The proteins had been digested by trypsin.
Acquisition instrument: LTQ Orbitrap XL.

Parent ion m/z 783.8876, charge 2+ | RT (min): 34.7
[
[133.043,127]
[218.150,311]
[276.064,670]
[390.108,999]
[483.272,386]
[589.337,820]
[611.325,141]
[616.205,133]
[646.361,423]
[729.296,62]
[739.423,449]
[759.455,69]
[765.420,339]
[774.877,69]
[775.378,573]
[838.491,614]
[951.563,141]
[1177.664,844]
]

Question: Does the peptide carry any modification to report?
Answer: Yes. Present: carbamidomethylation on C1.

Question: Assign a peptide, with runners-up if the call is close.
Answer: C(+57.02)DNPEIVKQHQAK (99%)

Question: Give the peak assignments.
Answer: 133.04 a1; 218.15 y2; 276.06 b2; 390.11 b3; 483.27 y4; 589.34 y10^2; 611.33 y5; 616.21 b5; 646.36 y11^2; 729.30 b6; 739.42 y6; 774.88 prec-H2O^2; 775.38 prec-NH3^2; 838.49 y7; 951.56 y8; 1177.66 y10

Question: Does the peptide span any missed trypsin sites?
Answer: Missed cleavage count: 1; located after K8.

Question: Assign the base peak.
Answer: The peak at m/z 390.108 belongs to b3, i.e. the first 3 residues (CDN), charge 1+.